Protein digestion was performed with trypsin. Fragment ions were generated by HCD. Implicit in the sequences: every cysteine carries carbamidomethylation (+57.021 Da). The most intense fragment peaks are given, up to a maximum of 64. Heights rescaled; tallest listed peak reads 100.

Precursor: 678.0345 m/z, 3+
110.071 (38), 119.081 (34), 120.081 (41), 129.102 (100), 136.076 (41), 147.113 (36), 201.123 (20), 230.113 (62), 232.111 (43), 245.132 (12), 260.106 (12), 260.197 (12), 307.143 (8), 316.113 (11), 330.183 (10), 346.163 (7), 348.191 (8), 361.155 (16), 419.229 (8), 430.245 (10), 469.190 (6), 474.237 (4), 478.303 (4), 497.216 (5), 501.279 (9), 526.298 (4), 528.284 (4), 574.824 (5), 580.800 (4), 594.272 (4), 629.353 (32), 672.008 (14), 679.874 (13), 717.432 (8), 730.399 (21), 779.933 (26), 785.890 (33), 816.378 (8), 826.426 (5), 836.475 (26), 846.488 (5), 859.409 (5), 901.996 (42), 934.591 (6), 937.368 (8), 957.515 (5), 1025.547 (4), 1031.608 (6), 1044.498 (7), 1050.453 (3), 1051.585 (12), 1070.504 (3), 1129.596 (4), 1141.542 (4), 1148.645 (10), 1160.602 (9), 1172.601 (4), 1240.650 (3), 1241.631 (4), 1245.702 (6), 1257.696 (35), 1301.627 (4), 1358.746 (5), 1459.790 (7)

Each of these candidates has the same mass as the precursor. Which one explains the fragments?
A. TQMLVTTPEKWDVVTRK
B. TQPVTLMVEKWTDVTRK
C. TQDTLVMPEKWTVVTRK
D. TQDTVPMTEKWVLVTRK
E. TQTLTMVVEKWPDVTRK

Answer: A

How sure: 99%
Assignments: y1-H2O (129.10), y1 (147.11), b2 (230.11), b3 (361.16), b4 (474.24), y10++ (629.35), y11++ (679.87), y6 (717.43), y12++ (730.40), y13++ (779.93), y14++ (836.48), y15++ (902.00), y16-NH3++ (957.52), y8 (1031.61), b10 (1129.60), y10 (1257.70), y11 (1358.75), y12 (1459.79)